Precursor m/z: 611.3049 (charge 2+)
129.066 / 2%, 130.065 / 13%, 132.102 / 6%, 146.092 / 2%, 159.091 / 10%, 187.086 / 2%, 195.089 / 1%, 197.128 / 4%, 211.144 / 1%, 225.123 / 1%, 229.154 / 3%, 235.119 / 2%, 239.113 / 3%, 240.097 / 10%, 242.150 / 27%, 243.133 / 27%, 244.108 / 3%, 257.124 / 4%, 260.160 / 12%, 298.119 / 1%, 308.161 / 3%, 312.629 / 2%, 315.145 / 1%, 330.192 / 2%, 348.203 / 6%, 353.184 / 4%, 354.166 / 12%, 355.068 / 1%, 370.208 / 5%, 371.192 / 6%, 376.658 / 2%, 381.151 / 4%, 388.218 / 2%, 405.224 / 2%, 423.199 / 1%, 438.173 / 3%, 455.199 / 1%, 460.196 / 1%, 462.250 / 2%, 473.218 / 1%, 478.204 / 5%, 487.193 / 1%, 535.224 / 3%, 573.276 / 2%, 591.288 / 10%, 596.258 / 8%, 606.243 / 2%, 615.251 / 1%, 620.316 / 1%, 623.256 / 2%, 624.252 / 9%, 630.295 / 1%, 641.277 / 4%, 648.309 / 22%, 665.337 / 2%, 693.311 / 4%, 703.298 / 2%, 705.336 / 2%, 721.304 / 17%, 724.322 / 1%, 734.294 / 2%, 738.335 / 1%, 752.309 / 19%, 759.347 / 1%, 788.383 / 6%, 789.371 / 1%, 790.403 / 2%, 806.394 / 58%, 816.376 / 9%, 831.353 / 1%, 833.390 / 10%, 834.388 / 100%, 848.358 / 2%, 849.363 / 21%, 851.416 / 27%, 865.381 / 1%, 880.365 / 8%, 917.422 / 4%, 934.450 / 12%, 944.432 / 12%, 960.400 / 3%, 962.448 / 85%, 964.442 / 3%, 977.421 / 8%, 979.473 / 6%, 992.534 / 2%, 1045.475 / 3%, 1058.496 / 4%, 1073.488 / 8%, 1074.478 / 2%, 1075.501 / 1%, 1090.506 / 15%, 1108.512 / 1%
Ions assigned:
132.102: y1
260.160: y2
388.218: y3
1108.512: y10
211.144: b2
348.203: b3
405.224: b4
462.250: b5
591.288: b6
648.309: b7
834.388: b8
962.448: b9
1090.506: b10
242.150: y2-H2O
243.133: y2-NH3
370.208: y3-H2O
371.192: y3-NH3
330.192: b3-H2O
573.276: b6-H2O
630.295: b7-H2O
816.376: b8-H2O
944.432: b9-H2O
473.218: b9-NH3^2+
1073.488: b10-NH3
620.316: a7
806.394: a8
934.450: a9
195.089: int HG
235.119: int PH
244.108: int GW
257.124: int QQ
315.145: int WQ
381.151: int HGGE
478.204: int PHGGE
535.224: int PHGGEG
159.091: imm(W)
Top candidate: LPHGGEGWQQL
Assignment confidence: firm, 99%
Alternative assignments: none
Modifications: none
Formula: C55H80N16O16
Matched intensity: 64%
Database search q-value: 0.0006
Taxon: Homo sapiens
Neutral mass: 1220.595 Da
Residues the ladder does not order: none

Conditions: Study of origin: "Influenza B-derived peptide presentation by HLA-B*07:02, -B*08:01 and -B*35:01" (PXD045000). Origin (species): Homo sapiens. Sample details: strain: C1R.B*07:02; material: B-lymphoblastoid cells; genotype: transfected with HLA-B*07:02; treatment: uninfected; extract: HLA class I peptides immunopurified with W6/32 antibody; fraction: pool 8. Data were acquired on peptides that had not been treated with a protease. Spectra from Q Exactive.